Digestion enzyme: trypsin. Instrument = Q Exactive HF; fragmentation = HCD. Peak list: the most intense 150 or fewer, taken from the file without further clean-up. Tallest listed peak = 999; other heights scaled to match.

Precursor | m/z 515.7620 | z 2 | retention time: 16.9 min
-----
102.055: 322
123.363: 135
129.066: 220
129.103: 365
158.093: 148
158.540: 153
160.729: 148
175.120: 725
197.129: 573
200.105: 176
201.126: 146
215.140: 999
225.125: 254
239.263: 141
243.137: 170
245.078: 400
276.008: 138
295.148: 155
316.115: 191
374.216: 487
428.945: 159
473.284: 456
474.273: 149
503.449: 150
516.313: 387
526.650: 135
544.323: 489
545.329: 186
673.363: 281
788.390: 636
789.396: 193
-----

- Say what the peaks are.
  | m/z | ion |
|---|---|
| 215.140 | a2 |
| 175.120 | y1 |
| 788.390 | y7 |
| 544.323 | y5 |
| 374.216 | y3 |
| 473.284 | y4 |
| 245.078 | internal DE |
| 102.055 | a1 |
| 673.363 | y6 |
| 225.125 | b2-H2O |
| 789.396 | y7 iso1 |
| 316.115 | internal DEA |
| 545.329 | y5 iso1 |
| 200.105 | internal AQ |
| 243.137 | b2 |
| 158.093 | y1-NH3 |

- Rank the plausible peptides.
  * ELDEAVAQR (very strong, 99%)

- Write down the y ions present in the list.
  y1, y3, y4, y5, y6 and y7.

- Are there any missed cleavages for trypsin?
  None present.

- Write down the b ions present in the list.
  b2.